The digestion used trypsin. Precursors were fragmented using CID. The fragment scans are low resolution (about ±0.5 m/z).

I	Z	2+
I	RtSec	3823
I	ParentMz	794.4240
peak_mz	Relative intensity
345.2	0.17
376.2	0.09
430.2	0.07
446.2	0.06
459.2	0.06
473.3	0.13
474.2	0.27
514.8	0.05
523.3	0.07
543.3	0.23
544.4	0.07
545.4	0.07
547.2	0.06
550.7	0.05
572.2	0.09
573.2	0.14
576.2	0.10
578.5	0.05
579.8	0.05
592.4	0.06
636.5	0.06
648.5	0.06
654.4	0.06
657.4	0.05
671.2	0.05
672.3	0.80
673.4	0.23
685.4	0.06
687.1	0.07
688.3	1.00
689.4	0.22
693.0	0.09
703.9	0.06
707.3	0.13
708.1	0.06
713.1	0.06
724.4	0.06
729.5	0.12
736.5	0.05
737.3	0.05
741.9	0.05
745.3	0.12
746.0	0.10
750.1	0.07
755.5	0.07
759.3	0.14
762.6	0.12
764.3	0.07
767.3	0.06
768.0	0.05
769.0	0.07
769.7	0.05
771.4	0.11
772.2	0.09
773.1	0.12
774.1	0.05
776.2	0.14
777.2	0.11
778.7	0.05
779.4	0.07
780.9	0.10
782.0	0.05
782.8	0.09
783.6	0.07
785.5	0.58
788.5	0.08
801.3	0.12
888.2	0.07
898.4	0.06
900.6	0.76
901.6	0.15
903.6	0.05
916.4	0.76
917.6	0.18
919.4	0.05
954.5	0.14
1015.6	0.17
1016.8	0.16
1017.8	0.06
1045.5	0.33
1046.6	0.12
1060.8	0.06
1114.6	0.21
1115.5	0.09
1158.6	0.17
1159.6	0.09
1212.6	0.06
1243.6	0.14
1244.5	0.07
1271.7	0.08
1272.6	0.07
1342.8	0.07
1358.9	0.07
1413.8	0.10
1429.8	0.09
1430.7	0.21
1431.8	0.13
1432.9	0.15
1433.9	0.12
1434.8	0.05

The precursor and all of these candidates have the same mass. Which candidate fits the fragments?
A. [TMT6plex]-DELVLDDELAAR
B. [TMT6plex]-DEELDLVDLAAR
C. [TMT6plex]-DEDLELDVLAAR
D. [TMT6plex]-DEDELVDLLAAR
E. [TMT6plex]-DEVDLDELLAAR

Option: E; peptide: [TMT6plex]-DEVDLDELLAAR.

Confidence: near certain
Fragment assignments: 430.2 is y(4), 543.3 is y(5), 672.3 is y(6), 900.6 is y(8), 1015.6 is y(9), 1114.6 is y(10), 1243.6 is y(11), 345.2 is b(1), 474.2 is b(2), 573.2 is b(3), 688.3 is b(4), 801.3 is b(5), 916.4 is b(6), 1045.5 is b(7), 1158.6 is b(8), 1271.7 is b(9), 1342.8 is b(10), 1413.8 is b(11), 654.4 is y(6)-H2O, 898.4 is b(6)-H2O, 446.2 is a(2), 545.4 is a(3), 785.5 is precursor-H2O²⁺, 544.4 is y(5) iso1, 673.4 is y(6) iso1, 689.4 is b(4) iso1, 901.6 is y(8) iso1, 917.6 is b(6) iso1, 1046.6 is b(7) iso1, 1115.5 is y(10) iso1, 1159.6 is b(8) iso1, 1244.5 is y(11) iso1, 1272.6 is b(9) iso1